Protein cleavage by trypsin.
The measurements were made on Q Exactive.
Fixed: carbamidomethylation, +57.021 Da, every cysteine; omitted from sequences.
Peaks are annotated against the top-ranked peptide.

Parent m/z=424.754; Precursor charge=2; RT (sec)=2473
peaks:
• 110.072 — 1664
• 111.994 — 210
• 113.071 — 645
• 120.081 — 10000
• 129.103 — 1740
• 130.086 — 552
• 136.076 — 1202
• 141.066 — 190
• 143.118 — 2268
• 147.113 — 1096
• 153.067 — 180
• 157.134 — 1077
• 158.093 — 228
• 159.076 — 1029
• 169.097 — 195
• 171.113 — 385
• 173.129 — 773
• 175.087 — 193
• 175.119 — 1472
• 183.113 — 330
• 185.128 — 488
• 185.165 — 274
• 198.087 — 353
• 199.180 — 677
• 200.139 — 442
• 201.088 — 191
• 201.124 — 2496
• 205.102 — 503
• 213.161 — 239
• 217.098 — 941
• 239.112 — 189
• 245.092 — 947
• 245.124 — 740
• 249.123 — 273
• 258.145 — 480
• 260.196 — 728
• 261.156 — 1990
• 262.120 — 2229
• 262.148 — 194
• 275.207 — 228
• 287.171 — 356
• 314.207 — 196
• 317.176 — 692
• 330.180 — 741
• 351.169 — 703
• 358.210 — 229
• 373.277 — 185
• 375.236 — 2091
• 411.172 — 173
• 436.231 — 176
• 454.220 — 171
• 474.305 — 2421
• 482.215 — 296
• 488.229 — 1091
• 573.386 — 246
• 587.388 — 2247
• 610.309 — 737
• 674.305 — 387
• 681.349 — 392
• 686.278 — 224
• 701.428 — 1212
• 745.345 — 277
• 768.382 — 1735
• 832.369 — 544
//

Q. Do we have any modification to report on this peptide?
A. No modifications to list.

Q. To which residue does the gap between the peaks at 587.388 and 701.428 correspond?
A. With a residue mass of 114.043, asparagine (N) matches the gap of 114.040.

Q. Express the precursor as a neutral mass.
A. With 1.00728 as the proton mass, (m/z − 1.00728) × 2 = 847.493 Da.

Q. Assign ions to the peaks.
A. 175.119 y1 +R; 262.148 y2 +S; 375.236 y3 +L; 474.305 y4 +V; 587.388 y5 +I; 701.428 y6 +N; 262.120 b2 +FN; 158.093 y1-NH3; 245.124 y2-NH3; 358.210 y3-NH3; 245.092 b2-NH3; 173.129 int(LS-CO); 183.113 int(LS-H2O); 185.165 int(IV-CO); 201.124 int(LS); 213.161 int(IV); 120.081 imm F

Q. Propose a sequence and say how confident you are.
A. FNIVLSR
P(correct): 0.85
Alternative assignments: FNLVLSR - 0.10
Mass alone cannot separate the I and L versions.
Further peaks fit a co-eluting peptide: ASGILSAWHM[Oxidation]GK, charge 3, m/z 425.22; its peaks: 147.113 y1; 159.076 b2; 351.169 y3; 488.229 y4; 674.305 y5; 745.345 y6